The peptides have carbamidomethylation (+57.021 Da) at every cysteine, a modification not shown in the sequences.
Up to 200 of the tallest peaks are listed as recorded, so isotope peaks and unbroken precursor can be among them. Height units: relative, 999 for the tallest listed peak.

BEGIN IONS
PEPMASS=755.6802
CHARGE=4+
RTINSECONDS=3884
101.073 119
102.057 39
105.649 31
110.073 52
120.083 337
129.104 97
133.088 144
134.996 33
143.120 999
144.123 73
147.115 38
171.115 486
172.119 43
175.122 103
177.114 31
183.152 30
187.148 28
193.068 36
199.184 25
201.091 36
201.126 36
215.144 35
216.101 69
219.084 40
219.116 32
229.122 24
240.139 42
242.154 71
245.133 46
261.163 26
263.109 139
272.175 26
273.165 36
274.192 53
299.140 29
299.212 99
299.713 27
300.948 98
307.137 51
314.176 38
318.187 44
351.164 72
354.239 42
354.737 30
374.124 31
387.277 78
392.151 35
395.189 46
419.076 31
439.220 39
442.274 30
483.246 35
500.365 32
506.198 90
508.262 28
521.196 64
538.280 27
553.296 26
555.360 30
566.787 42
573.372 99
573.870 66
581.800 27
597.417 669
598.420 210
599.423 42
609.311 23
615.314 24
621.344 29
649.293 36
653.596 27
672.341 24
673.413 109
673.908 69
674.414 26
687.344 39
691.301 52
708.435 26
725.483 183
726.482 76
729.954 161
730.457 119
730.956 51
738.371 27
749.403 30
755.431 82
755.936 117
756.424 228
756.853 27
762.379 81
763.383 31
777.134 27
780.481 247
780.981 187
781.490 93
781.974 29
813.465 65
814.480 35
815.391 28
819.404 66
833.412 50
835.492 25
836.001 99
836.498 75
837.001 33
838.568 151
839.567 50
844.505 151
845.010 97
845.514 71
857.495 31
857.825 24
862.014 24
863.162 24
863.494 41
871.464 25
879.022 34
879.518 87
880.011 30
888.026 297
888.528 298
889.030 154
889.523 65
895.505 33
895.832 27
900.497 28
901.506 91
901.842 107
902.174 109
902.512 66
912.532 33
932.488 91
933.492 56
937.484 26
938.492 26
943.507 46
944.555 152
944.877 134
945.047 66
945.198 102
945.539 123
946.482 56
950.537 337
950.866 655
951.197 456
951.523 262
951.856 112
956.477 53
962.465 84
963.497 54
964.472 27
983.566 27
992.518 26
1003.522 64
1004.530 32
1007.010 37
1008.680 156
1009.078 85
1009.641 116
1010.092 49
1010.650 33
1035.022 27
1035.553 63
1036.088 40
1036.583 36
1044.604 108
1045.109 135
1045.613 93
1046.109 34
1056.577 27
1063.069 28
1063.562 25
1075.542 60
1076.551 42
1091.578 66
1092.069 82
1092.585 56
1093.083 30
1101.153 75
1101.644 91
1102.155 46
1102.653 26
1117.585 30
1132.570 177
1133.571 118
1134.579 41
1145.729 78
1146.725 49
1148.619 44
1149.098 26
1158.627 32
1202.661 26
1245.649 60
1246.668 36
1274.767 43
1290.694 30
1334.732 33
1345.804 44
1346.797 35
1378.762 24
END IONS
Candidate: AVFDEEKIAELSQTIAEHGLIQPIIVR (confidence 99%)
PTMs: none
Elemental formula: C136H223N35O42
Error: +17.4 ppm
Backbone bonds with an ion: 25 of 26
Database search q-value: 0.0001
Source protein: DNA-binding protein Spo0J-like (noc, A0A1D2JYU8)
Taxon: Brochothrix thermosphacta
Measured neutral mass: 3018.692 Da
Ions assigned:
ion	m/z
imm(Q)	101.073
imm(E)	102.057
imm(H)	110.073
imm(F)	120.083
a2	143.120
a2 isotope	144.123
b2	171.115
b2 isotope	172.119
y1	175.122
int. TI-CO	187.148
int. AE	201.091
int. LS	201.126
int. TI	215.144
int. SQ	216.101
int. IQ	242.154
int. FD	263.109
y2	274.192
y5++	299.212
y5++ isotope	299.713
int. IAE	314.176
b3	318.187
int. DEE	374.124
y3	387.277
int. FDE	392.151
int. EKIA	442.274
y4	500.365
int. FDEE	521.196
b10++	566.787
y10++	573.372
y10++ isotope	573.870
y5	597.417
y5 isotope	598.420
y5 2nd isotope	599.423
y12++	673.413
b6	691.301
y6	725.483
y6 isotope	726.482
y13++	729.954
y13++ isotope	730.457
y13++ 2nd isotope	730.956
y21+++	777.134
y14++	780.481
y14++ isotope	780.981
b7	819.404
y15-H2O++	835.492
y15-NH3++	836.001
y15-NH3++ isotope	836.498
y15-NH3++ 2nd isotope	837.001
y7	838.568
y7 isotope	839.567
y15++	844.505
y15++ isotope	845.010
y15++ 2nd isotope	845.514
y23+++	863.162
y23+++ isotope	863.494
y16-H2O++	879.022
y16-NH3++	879.518
y16++	888.026
y16++ isotope	888.528
y16++ 2nd isotope	889.030
y16++ 3rd isotope	889.523
y24+++	901.506
y24+++ isotope	901.842
y24+++ 2nd isotope	902.174
y24+++ 3rd isotope	902.512
b8	932.488
b8 isotope	933.492
y17++	944.555
y25+++	950.537
y25+++ isotope	950.866
y25+++ 2nd isotope	951.197
y26+++	983.566
b9	1003.522
b9 isotope	1004.530
y9	1008.680
y18++	1009.078
b19++	1035.022
y19-NH3++	1036.088
y19-NH3++ isotope	1036.583
y19++	1044.604
y19++ isotope	1045.109
y19++ 2nd isotope	1045.613
y19++ 3rd isotope	1046.109
b20++	1091.578
y20++	1101.153
b10	1132.570
b10 isotope	1133.571
b10 2nd isotope	1134.579
y10	1145.729
y10 isotope	1146.725
b11	1245.649
y11	1274.767
y12	1345.804
y12 isotope	1346.797

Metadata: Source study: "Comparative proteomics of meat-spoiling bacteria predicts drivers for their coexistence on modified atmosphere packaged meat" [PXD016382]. Digestion enzyme: trypsin. Acquisition: HCD on Q Exactive HF-X.